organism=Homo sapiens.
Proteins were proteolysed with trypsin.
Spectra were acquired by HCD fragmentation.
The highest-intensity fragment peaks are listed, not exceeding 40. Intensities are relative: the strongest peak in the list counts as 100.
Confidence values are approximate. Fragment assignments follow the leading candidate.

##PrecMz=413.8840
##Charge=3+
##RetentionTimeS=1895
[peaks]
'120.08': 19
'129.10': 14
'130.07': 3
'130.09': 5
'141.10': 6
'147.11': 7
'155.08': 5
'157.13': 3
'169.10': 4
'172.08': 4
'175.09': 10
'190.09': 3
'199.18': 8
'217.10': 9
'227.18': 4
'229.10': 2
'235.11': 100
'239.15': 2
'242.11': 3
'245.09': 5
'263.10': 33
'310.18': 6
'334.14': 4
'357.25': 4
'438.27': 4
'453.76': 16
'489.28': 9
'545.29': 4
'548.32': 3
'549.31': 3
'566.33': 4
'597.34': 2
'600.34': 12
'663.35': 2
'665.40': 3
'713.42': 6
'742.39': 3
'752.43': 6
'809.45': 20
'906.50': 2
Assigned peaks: 147.11 is y(1) +K, 310.18 is y(2) +Y, 438.27 is y(3) +K, 566.33 is y(4) +Q, 665.40 is y(5) +V, 752.43 is y(6) +S, 809.45 is y(7) +G, 906.50 is y(8) +P, 453.76 is y(8) 2+, 489.28 is y(9) 2+ +A, 263.10 is b(2) +DF, 334.14 is b(3) +A, 129.10 is y(1)-H2O, 130.09 is y(1)-NH3, 548.32 is y(4)-H2O, 549.31 is y(4)-NH3, 245.09 is b(2)-H2O, 235.11 is a(2), 141.10 is internal AP-CO, 155.08 is internal PG, 169.10 is internal AP, 242.11 is internal PGS, 597.34 is internal PGSVQK, 120.08 is immonium F
ID: DFAPGSVQKYK (firm, 99%)
Formula: C57H86N14O17 | Calculated monoisotopic mass: 1238.6295 Da | Mass error: +0.5 ppm | Explained intensity: 78% | Taxon: Homo sapiens | Measured neutral mass: 1238.630 Da | Order not fixed by the main ion series: D1-F2